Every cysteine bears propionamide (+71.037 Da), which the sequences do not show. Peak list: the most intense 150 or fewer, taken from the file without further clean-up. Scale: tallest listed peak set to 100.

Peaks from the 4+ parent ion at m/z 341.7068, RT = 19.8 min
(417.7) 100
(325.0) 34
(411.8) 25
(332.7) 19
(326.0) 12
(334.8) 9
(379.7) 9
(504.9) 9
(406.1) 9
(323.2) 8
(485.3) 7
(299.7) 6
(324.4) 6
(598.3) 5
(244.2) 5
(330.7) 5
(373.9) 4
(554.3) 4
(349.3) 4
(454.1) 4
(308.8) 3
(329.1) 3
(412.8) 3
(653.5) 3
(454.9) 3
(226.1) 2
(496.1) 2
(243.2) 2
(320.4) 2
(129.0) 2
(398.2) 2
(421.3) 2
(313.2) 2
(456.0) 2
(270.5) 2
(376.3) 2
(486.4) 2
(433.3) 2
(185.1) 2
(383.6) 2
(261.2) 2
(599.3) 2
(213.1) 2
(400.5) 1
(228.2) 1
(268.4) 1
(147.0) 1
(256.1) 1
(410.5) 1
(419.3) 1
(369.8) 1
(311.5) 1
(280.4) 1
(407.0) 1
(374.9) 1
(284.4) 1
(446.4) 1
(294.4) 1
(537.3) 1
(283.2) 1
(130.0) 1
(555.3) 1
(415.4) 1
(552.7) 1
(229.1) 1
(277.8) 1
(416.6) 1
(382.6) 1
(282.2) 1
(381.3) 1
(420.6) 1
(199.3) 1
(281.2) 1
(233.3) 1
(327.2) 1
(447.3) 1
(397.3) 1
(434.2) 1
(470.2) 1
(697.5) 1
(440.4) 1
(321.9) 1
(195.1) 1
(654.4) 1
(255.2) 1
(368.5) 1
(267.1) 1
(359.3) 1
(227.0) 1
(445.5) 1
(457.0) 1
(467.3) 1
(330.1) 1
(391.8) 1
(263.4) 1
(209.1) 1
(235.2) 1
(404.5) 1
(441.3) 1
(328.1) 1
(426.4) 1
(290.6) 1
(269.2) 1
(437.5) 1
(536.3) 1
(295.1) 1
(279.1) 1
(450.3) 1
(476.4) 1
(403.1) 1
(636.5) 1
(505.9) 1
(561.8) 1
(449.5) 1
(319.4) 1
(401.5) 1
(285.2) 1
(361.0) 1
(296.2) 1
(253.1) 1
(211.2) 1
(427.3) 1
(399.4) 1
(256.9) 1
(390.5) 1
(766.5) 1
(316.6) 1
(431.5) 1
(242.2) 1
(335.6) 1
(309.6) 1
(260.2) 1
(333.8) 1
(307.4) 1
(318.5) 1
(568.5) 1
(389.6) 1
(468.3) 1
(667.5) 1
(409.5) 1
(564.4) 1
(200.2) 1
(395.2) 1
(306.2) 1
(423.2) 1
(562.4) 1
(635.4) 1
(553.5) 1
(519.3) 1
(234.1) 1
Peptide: INKPTLVISHNK - 99%
PTMs: none
Chemical formula: C61H106N18O17
Precursor error: -0.2 ppm
Residues the ladder does not order: P4-T5, H10-K12
Marked peaks:
mz,ion
398.2,y_3
485.3,y_4
598.3,y_5
299.7,y_5++
349.3,y_6++
406.1,y_7++
504.9,y_9++
379.7,y_10+++
417.7,y_11+++
554.3,b_5
129.0,y_1-H2O
244.2,y_2-NH3
411.8,y_11-H2O+++
325.0,b_6-H2O++
486.4,y_4 13C
555.3,b_5 13C
599.3,y_5 13C

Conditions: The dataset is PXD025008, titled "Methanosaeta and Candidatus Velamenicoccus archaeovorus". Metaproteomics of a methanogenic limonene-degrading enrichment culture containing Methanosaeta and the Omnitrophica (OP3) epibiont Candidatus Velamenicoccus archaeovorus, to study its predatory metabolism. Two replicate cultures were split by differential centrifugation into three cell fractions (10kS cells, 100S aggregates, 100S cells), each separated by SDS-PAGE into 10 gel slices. The sample: run type: fraction series; organism: Methanosaeta and Candidatus Velamenicoccus archaeovorus (enrichment culture); material: cells; medium: methanogenic medium with limonene as carbon source; extract: 10 000 S pellet (10kS cells); fraction: gel slice 04. Protein cleavage by trypsin. These are CID spectra acquired on LTQ Orbitrap Velos. Fragment masses are of low resolution, good to about 0.5 m/z.